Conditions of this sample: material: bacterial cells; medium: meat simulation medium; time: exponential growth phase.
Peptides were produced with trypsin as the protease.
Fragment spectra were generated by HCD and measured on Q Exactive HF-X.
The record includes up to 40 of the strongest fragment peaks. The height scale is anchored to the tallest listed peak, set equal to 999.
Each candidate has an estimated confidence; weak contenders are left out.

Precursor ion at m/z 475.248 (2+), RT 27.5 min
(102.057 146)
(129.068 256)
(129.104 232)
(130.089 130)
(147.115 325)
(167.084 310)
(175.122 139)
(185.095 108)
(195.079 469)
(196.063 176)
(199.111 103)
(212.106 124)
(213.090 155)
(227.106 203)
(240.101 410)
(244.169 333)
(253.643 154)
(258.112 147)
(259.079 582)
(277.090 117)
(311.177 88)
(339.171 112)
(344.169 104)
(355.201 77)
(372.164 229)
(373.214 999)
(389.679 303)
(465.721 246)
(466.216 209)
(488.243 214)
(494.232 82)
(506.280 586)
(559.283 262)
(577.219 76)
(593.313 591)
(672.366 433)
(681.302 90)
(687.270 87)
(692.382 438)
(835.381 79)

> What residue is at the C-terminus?
Arginine [R].

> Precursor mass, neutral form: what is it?
Computed: 948.481 Da. Method: (m/z − 1.00728) × 2.

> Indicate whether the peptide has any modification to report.
None to report.

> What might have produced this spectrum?
1) EQVSPAYR (prob. 98%)

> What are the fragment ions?
- 102.057: a1+
- 175.122: y1+
- 240.101: b2-H2O+
- 253.643: y4++
- 258.112: b2+
- 339.171: b3-H2O+
- 355.201: int. VSPA
- 506.280: y4+
- 593.313: y5+
- 692.382: y6+

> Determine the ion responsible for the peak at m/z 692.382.
The peak at m/z 692.382 is assigned to y6+, which represents the last 6 residues (VSPAYR), charge 1+.

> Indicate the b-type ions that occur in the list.
b2.

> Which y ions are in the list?
y1, y4, y5 and y6.

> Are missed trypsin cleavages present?
Zero missed sites.